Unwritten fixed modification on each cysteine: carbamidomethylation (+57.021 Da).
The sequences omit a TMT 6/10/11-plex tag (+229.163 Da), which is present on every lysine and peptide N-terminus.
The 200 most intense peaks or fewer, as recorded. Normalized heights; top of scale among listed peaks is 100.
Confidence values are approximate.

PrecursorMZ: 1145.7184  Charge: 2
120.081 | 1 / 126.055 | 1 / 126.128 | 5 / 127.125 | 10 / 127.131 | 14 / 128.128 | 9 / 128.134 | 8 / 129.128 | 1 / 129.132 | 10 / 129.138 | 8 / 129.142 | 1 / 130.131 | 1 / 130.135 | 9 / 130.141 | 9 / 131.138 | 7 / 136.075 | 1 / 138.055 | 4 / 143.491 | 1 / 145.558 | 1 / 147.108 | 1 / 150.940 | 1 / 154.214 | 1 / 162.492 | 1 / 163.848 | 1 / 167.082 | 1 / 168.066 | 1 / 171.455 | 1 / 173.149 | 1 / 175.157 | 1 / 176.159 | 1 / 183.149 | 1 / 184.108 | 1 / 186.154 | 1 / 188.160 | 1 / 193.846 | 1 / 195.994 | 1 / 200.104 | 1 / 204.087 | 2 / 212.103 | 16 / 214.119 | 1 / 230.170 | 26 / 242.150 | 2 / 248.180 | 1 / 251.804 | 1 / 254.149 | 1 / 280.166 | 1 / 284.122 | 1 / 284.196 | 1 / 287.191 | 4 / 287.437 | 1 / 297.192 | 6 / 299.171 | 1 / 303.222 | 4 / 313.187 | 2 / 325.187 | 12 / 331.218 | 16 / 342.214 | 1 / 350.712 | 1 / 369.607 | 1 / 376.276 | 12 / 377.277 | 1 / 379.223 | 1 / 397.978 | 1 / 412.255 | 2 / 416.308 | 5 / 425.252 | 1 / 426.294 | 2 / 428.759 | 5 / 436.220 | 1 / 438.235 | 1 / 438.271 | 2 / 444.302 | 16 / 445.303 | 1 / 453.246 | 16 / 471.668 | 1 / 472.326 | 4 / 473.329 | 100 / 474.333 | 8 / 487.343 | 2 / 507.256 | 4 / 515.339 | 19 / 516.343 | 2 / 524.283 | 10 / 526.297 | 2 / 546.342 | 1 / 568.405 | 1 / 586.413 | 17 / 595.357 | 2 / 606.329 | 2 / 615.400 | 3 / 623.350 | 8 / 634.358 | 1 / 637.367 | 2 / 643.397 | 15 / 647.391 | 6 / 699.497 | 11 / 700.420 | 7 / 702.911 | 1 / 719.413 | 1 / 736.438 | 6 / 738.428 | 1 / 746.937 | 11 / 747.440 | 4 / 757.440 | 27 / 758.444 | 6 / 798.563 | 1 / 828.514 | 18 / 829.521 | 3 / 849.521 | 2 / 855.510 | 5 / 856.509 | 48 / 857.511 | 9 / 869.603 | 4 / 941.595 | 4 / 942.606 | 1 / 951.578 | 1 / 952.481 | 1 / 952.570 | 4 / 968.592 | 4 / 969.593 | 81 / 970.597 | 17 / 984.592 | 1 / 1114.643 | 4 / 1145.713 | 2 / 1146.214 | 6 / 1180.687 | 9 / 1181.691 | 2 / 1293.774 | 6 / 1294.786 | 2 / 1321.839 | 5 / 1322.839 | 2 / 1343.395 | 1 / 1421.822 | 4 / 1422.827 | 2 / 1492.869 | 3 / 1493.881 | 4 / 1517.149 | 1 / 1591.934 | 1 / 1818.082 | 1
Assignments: 376.276 is y1 +K | 473.329 is y2 +P | 586.413 is y3 +L | 699.497 is y4 +L | 798.563 is y5 +V | 869.603 is y6 +A | 1321.839 is y10 | 331.218 is b1 +T | 444.302 is b2 +I | 515.339 is b3 +A | 643.397 is b4 +Q | 700.420 is b5 +G | 757.440 is b6 +G | 856.509 is b7 +V | 969.593 is b8 +L | 1180.687 is b10 +PN | 1293.774 is b11 +I | 1421.822 is b12 +Q | 1492.869 is b13 +A | 1591.934 is b14 +V | 568.405 is y3-H2O | 426.294 is b2-H2O | 951.578 is b8-H2O | 952.570 is b8-NH3 | 303.222 is a1 | 416.308 is a2 | 487.343 is a3 | 615.400 is a4 | 828.514 is a7 | 941.595 is a8 | 1145.713 is precursor++ | 184.108 is internal PN-CO | 200.104 is internal AQ | 212.103 is internal PN | 214.119 is internal GGV | 242.150 is internal IQ | 284.196 is internal AVL | 299.171 is internal QAV | 313.187 is internal IAQ | 325.187 is internal LPN | 412.255 is internal IQAV | 438.271 is internal LPNI | 453.246 is internal PNIQ | 524.283 is internal PNIQA | 623.350 is internal PNIQAV | 230.170 is cleaved tag | 126.128 is tag reporter | 127.125 is tag reporter | 127.131 is tag reporter | 128.128 is tag reporter | 128.134 is tag reporter | 129.128 is tag reporter | 129.132 is tag reporter | 129.138 is tag reporter | 129.142 is tag reporter | 130.131 is tag reporter | 130.135 is tag reporter | 130.141 is tag reporter | 131.138 is tag reporter | 377.277 is y1 13C | 445.303 is b2 13C | 474.333 is y2 13C | 516.343 is b3 13C | 758.444 is b6 13C | 829.521 is a7 13C | 857.511 is b7 13C | 942.606 is a8 13C | 970.597 is b8 13C | 1181.691 is b10 13C | 1294.786 is b11 13C | 1322.839 is y10 13C | 1422.827 is b12 13C | 1493.881 is b13 13C
Top hit: TIAQGGVLPNIQAVLLPK [confident, 99%]
Mods: only the fixed ones; Molecular formula: C100[13C]8H186N24[15N]2O27; Calculated monoisotopic mass: 2289.4190 Da; Share of listed intensity explained: 85%; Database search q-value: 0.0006; Precursor neutral mass: 2289.422 Da; Cleavage: one end was not made by the enzyme; Order not fixed by the main ion series: P9-N10

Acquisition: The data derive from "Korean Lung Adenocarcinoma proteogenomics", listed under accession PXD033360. The sample is from Homo sapiens. Recorded for this sample: material: lung tissue; clinical group: never-smoker lung adenocarcinoma without EGFR or ALK alteration; extract: tryptic peptides, high-pH reversed-phase fraction, global proteome; fraction: 3. Digestion protease: trypsin. Fragmentation by HCD; spectra measured on Q Exactive.